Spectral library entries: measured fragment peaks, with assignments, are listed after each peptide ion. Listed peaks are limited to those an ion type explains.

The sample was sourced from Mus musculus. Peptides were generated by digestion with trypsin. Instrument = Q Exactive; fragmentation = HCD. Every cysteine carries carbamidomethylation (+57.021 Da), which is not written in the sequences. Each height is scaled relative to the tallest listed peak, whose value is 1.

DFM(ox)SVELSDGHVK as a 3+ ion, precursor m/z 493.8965
102.055: 0.179 E immonium
110.071: 0.232 H immonium
120.080: 0.773 F immonium
129.102: 0.286 y1-H2O
130.086: 0.180 y1-NH3
147.112: 0.220 y1
159.112: 0.373 SV-CO internal
183.112: 0.077 LS-H2O internal
187.107: 0.160 SV internal
195.086: 0.138 GH internal
201.123: 0.130 LS internal
217.064: 0.091 M(ox)S-H2O internal
229.117: 0.113 VE internal
235.074: 0.206 M(ox)S internal
235.107: 1.000 a2
246.180: 0.144 y2
263.102: 0.154 b2
294.156: 0.105 GHV internal
310.114: 0.130 DGH internal
321.663: 0.102 y6++
334.142: 0.125 M(ox)SV internal
346.139: 0.095 b3-CH4SO
397.145: 0.292 SDGH internal
410.137: 0.216 b3
440.260: 0.425 y4
479.158: 0.175 b4-H2O
555.287: 0.282 y5
578.225: 0.123 b5-H2O
609.296: 0.080 y11++
642.319: 0.754 y6
755.402: 0.366 y7
866.437: 0.148 y8-H2O
884.445: 0.308 y8
983.514: 0.078 y9
Estimated probability: 99%

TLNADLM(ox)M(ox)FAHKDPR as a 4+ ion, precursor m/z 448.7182
158.092: 0.082 y1-NH3
175.118: 0.178 y1
186.086: 0.061 NA internal
187.143: 0.378 a2
197.127: 0.020 b2-H2O
215.138: 0.062 b2
228.133: 0.012 LN internal
254.161: 0.025 y2-H2O
255.144: 0.048 y2-NH3
266.161: 0.016 HK internal
272.171: 1.000 y2
301.114: 0.034 NAD internal
329.181: 0.023 b3
381.187: 0.031 HKD internal
452.225: 0.021 AHKD internal
497.236: 0.011 b5-H2O
515.245: 0.020 b5
515.290: 0.012 y4
652.357: 0.023 y5
Estimated probability: 99%

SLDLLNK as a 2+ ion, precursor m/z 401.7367
60.045: 0.072 a1
84.081: 0.114 K-NH3 immonium
86.097: 0.539 L/I immonium
87.055: 0.082 N immonium
88.039: 0.018 D immonium
129.102: 0.183 y1-H2O
130.086: 0.067 y1-NH3
147.112: 0.125 y1
173.128: 1.000 a2
183.112: 0.018 b2-H2O
199.180: 0.016 LL-CO internal
201.123: 0.200 b2
227.174: 0.015 LL internal
228.133: 0.026 LN internal
229.117: 0.139 LD internal
243.144: 0.017 y2-H2O
244.128: 0.056 y2-NH3
261.155: 0.196 y2
316.149: 0.042 b3
342.201: 0.037 LDL internal
357.212: 0.018 y3-NH3
374.239: 0.083 y3
487.323: 0.050 y4
602.349: 0.167 y5
Estimated probability: 99%

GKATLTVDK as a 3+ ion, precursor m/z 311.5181
72.081: 0.253 V immonium
74.060: 0.258 y1++
84.081: 0.503 K-NH3 immonium
86.097: 1.000 L/I immonium
120.081: 0.040 b3-H2O++
129.102: 0.457 y1-H2O
130.086: 0.141 y1-NH3
147.112: 0.289 y1
173.128: 0.114 TV-CO internal
186.123: 0.067 b2
201.123: 0.044 TV internal
239.150: 0.067 b3-H2O
244.129: 0.050 y2-H2O
262.139: 0.349 y2
340.197: 0.068 b4-H2O
358.208: 0.118 b4
361.205: 0.104 y3
462.255: 0.112 y4
Estimated probability: 99%